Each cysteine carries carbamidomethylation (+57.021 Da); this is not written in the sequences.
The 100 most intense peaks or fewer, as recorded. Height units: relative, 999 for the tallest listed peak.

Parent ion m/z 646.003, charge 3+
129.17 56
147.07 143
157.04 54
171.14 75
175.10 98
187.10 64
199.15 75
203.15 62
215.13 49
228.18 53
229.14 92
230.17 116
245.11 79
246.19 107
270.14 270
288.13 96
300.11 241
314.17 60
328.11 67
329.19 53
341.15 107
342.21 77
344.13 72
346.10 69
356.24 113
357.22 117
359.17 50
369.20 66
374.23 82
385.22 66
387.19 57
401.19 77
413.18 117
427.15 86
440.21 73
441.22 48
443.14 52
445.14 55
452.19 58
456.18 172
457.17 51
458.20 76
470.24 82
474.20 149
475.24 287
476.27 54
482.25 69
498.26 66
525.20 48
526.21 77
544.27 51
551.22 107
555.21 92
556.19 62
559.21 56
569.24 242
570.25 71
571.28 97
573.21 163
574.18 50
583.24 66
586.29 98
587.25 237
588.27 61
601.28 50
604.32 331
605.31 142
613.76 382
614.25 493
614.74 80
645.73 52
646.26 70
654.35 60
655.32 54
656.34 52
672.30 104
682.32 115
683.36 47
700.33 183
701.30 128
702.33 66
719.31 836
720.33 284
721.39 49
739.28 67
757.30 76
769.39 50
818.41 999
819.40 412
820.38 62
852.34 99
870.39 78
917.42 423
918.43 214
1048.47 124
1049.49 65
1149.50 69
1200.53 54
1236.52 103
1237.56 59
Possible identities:
#1 SSIIDALSTMVVDETQVK (near certain)
Modifications: none; Calculated monoisotopic mass: 1934.9871 Da; Share of listed intensity explained: 56%; Protein: Glyceraldehyde-3-phosphate dehydrogenase (Tery_3274, Q10ZD8); Protein positions: 291-308; Protein's organism: Trichodesmium erythraeum; Observed mass: 1934.987 Da
Explained peaks: y1 (147.07), b2-H2O (157.04), b2 (175.10), y2-H2O (228.18), y2-NH3 (229.14), y2 (246.19), b3-H2O (270.14), b3 (288.13), y3-H2O (356.24), y3-NH3 (357.22), y3 (374.23), b4 (401.19), y4-NH3 (458.20), y4 (475.24), y4 13C (476.27), b5-H2O (498.26), b6-H2O (569.24), b6-H2O 13C (570.25), y5-H2O (586.29), b6 (587.25), b6 13C (588.27), y5 (604.32), y5 13C (605.31), b7-H2O (682.32), b7-H2O 13C (683.36), b7 (700.33), y6 (719.31), y6 13C (720.33), b8-H2O (769.39), y7 (818.41), y7 13C (819.40), b9-H2O (870.39), y8 (917.42), y8 13C (918.43), y9 (1048.47), y9 13C (1049.49), y10 (1149.50), y11 (1236.52), y11 13C (1237.56)

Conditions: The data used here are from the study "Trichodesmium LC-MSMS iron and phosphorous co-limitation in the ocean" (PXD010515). Sample source (organism): Trichodesmium erythraeum IMS101. Recorded for this sample: strain: IMS101. Protease used: trypsin. What were the spectra measured on? Orbitrap Fusion. Fragments were measured at unit resolution, so match them within 0.5 m/z.